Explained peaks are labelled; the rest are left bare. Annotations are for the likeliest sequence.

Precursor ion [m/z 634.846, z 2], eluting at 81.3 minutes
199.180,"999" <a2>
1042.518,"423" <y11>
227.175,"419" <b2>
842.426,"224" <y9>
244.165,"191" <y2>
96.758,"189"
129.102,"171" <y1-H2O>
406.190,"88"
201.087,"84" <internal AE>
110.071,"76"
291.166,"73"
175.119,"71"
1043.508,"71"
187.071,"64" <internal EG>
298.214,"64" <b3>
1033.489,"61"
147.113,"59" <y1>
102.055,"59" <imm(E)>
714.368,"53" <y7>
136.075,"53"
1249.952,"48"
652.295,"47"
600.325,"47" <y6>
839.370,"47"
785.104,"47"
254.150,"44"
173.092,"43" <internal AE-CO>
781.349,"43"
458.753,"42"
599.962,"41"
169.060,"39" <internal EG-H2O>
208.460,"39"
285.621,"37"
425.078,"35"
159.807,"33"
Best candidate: IIAEGANGPTTPK (confident, 99%)
Elemental formula: C55H93N15O19
Matched intensity: 71%
Cleavages seen: 7 of 12
Precursor neutral mass: 1267.677 Da

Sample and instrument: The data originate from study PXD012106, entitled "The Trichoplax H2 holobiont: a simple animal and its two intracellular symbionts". The sample originates from Trichoplax sp. H2. Proteolysis: trypsin. These are HCD spectra acquired on Q Exactive.